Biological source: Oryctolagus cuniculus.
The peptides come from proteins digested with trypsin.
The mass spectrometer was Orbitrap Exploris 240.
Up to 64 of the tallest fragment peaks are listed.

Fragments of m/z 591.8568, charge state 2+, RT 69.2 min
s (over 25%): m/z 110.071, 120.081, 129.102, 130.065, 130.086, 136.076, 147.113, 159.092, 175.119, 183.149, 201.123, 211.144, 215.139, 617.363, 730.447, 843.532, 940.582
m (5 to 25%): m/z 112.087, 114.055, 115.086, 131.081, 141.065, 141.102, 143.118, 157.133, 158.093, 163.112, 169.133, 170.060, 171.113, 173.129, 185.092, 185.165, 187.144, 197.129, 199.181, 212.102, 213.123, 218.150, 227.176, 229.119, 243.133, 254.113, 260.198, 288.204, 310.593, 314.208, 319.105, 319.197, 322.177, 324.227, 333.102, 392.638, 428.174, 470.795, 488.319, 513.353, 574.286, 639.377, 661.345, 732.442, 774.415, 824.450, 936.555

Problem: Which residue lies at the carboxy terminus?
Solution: Arginine, written R.

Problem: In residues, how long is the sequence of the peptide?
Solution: Residue count: 10.

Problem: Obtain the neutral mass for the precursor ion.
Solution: From (m/z − 1.00728) × 2 we get 1181.699 Da.

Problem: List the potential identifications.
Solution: ELPLIESLIR, probability 0.99

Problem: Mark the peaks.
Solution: immonium R-NH3 at 112.087 | y1-NH3 at 158.093 | y1 at 175.119 | a2 at 215.139 | b2 at 243.133 | y2 at 288.204 | internal SLI at 314.208 | b3-H2O at 322.177 | internal LPL at 324.227 | y8 2+ at 470.795 | y4 at 488.319 | y5 at 617.363 | y6 at 730.447 | y7 at 843.532 | y8 at 940.582

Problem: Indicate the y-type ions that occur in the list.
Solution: y1, y2, y4, y5, y6, y7 and y8.

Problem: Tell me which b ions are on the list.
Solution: b2.

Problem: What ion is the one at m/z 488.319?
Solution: mz=488.319; ion=y4; description=the last 4 residues (SLIR), charge 1+

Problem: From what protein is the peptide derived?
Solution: Protein SAAL1 (SAAL1, A0A5F9DSC5), residues 347 to 356.